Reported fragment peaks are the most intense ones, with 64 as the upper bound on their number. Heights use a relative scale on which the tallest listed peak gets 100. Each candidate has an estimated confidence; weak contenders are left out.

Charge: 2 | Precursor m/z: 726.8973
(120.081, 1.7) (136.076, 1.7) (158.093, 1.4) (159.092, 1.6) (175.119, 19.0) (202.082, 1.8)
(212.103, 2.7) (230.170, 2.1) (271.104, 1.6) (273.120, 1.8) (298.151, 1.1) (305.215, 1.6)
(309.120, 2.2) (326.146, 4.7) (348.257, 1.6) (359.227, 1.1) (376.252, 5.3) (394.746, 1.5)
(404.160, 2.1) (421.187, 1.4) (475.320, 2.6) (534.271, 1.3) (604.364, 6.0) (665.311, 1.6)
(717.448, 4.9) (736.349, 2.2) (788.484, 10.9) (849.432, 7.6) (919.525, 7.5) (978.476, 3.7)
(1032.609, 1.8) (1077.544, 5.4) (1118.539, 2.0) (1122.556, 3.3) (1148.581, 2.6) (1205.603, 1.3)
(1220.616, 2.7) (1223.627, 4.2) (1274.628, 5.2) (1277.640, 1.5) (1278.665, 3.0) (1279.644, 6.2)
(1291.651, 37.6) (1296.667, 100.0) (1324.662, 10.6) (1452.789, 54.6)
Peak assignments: 175.119 is y1 +R, 421.187 is y3 +MD, 534.271 is y4 +I, 665.311 is y5 +M, 736.349 is y6 +A, 849.432 is y7 +L, 978.476 is y8 +E, 1077.544 is y9 +V, 376.252 is b1 +(tmtpro)-A, 475.320 is b2 +V, 604.364 is b3 +E, 717.448 is b4 +L, 788.484 is b5 +A, 919.525 is b6 +M, 1032.609 is b7 +I, 1278.665 is b9 +MD, 158.093 is y1-NH3, 273.120 is y2-NH3, 404.160 is y3-NH3, 348.257 is a1, 1452.789 is parent, 305.215 is cleaved tag
Interpretation: (tmtpro)-AVELAMIMDR
Posterior probability: 0.99
Elemental formula: C56[13C]7H110N14[15N]2O18S2; Theoretical neutral mass: 1451.7801 Da; Bond coverage: 8 of 9; Order not shown by the fragments: M8-D9

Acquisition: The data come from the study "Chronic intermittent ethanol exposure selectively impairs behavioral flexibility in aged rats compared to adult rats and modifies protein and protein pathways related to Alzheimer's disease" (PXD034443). Taxon: Rattus norvegicus. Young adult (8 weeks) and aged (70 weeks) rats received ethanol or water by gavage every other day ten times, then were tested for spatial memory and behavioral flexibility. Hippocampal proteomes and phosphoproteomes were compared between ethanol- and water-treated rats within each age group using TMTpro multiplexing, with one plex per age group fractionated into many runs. Conditions of this sample: material: hippocampus; time: young adult (8 weeks old at start); tmt mix: ethanol gavage and water gavage rats; fraction: 3. The peptides come from proteins digested with trypsin. Which instrument? Q Exactive HF.